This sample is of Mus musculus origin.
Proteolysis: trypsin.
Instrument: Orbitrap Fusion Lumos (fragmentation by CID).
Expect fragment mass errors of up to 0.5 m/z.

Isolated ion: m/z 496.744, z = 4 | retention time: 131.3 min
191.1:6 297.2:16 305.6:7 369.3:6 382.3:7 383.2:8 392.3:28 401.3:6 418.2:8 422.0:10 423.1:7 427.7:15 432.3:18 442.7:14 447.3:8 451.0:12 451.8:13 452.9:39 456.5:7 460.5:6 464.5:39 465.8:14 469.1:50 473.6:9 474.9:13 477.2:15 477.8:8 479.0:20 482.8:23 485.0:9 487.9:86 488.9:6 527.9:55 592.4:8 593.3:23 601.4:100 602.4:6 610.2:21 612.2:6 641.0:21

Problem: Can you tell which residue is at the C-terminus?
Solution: R = arginine.

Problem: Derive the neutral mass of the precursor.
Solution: Neutral mass: 1982.947 Da; formula: (m/z − 1.00728) × 4.

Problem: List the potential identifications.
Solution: (tmt)-SM(ox)EW(kyn)FTVIEHYHR, 0.90

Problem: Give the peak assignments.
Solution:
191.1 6 unknown
297.2 16 unknown
305.6 7 unknown
369.3 6 unknown
382.3 7 unknown
383.2 8 unknown
392.3 28 unknown
401.3 6 unknown
418.2 8 unknown
422.0 10 unknown
423.1 7 unknown
427.7 15 y6²⁺
432.3 18 unknown
442.7 14 unknown
447.3 8 unknown
451.0 12 unknown
451.8 13 unknown
452.9 39 unknown
456.5 7 unknown
460.5 6 unknown
464.5 39 y10³⁺ or b2
465.8 14 unknown
469.1 50 unknown
473.6 9 unknown
474.9 13 unknown
477.2 15 y7²⁺
477.8 8 unknown
479.0 20 unknown
482.8 23 unknown
485.0 9 unknown
487.9 86 unknown
488.9 6 unknown
527.9 55 y8²⁺
592.4 8 unknown
593.3 23 b3
601.4 100 y9²⁺
602.4 6 unknown
610.2 21 unknown
612.2 6 y4
641.0 21 unknown

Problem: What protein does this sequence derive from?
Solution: Myosin-binding protein C, slow-type (Mybpc1, A0A571BEN1), residues 944 to 956.

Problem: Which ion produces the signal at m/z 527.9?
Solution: That peak, m/z 527.9, is y8²⁺: the last 8 residues (TVIEHYHR), charge 2+.

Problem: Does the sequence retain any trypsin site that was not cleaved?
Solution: No site was missed.

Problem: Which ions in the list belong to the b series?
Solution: b3.